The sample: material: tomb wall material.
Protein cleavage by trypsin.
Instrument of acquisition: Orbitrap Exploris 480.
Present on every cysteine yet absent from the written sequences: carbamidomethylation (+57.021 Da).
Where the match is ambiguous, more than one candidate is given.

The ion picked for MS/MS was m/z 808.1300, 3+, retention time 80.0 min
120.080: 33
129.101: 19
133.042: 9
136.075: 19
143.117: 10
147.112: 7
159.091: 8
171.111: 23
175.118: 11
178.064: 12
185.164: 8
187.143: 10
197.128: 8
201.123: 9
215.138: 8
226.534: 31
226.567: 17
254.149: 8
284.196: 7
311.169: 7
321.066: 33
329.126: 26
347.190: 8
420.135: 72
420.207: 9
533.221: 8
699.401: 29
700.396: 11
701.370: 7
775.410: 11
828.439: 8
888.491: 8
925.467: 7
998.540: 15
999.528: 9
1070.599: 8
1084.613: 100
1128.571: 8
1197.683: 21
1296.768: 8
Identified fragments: 120.08 [immonium F], 129.10 [y1-H2O], 143.12 [a2], 147.11 [y1], 171.11 [b2], 254.15 [PGV internal], 284.20 [b3], 347.19 [y3], 699.40 [y7], 701.37 [y14(2+)], 828.44 [y8], 998.54 [y10]
Candidate: VALSAPLKQIAFNAGLEPGVVAEK
How sure: high, 90%
Could also be: none
Observed mass: 2421.368 Da
Residues whose order the peaks leave open: V1-A2, S4-I10, A11-A14, G15-L16, P18-V21, A22-E23